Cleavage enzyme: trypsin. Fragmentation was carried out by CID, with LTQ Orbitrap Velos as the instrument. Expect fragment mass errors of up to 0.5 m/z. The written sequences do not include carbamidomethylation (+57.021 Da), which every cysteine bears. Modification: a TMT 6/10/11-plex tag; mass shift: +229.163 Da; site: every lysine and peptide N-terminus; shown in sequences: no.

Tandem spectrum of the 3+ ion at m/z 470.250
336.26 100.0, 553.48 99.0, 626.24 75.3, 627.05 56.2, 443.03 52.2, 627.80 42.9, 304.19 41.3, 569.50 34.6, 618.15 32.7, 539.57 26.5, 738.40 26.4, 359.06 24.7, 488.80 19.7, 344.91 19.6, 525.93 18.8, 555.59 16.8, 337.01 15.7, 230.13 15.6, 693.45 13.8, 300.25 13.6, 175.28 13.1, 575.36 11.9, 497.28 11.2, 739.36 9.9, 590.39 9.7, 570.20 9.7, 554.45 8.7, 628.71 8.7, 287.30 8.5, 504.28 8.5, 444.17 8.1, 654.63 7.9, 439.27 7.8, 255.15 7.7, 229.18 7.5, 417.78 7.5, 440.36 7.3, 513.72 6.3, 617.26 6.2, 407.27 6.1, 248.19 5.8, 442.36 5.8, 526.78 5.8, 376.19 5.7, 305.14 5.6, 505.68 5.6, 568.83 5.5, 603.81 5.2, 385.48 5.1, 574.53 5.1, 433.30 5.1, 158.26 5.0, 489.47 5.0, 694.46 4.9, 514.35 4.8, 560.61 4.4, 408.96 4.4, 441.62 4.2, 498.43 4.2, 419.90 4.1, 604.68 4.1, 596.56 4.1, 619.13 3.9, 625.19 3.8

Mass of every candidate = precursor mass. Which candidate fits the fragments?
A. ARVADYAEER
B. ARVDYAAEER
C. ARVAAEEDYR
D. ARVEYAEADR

Candidate B, ARVDYAAEER.

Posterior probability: 0.99
Explained peaks: y1 = 175.28; y2 = 304.19; b4++ = 336.26; b5++ = 417.78; y3 = 433.30; b7++ = 488.80; y4 = 504.28; b8++ = 553.48; y5 = 575.36; b9++ = 618.15; y6 = 738.40; y6 13C = 739.36